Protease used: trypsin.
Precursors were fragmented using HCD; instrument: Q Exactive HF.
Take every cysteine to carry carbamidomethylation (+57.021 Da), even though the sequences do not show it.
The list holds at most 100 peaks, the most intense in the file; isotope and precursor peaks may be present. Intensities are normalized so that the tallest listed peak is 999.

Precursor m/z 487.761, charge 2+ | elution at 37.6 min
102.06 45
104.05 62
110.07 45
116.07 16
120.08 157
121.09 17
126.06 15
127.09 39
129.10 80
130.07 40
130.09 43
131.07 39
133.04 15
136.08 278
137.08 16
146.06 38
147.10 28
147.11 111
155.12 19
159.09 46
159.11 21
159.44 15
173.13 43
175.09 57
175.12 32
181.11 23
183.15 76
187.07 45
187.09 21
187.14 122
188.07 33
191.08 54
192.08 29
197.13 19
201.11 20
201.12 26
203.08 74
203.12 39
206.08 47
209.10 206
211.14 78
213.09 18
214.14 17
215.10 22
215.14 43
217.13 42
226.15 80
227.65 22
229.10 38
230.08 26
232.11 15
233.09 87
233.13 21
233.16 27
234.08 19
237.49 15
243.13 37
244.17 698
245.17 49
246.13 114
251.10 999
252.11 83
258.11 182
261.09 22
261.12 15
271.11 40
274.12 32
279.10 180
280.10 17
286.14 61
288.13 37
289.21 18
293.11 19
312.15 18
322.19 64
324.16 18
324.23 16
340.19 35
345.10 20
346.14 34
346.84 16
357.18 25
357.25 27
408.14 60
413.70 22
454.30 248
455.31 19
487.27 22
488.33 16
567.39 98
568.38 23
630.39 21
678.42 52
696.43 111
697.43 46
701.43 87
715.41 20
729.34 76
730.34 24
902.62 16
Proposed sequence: DYEIPLPK, confident
Mods: none | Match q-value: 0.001 | Residues the ladder does not order: D1-Y2
Peak labels: immonium E at 102.06, y1-H2O at 129.10, y1-NH3 at 130.09, immonium Y at 136.08, immonium Y+i at 137.08, y1 at 147.11, int IP-CO at 183.15, int IP at 211.14, int EI-CO at 215.14, y2-H2O at 226.15, y4^2 at 227.65, int EI at 243.13, y2 at 244.17, y2+i at 245.17, a2 at 251.10, a2+i at 252.11, b2-H2O at 261.09, b2 at 279.10, b2+i at 280.10, int YE at 293.11, int IPL at 324.23, int EIP at 340.19, y3 at 357.25, b3 at 408.14, y4 at 454.30, y4+i at 455.31, y5 at 567.39, y5+i at 568.38, y6-H2O at 678.42, y6 at 696.43, y6+i at 697.43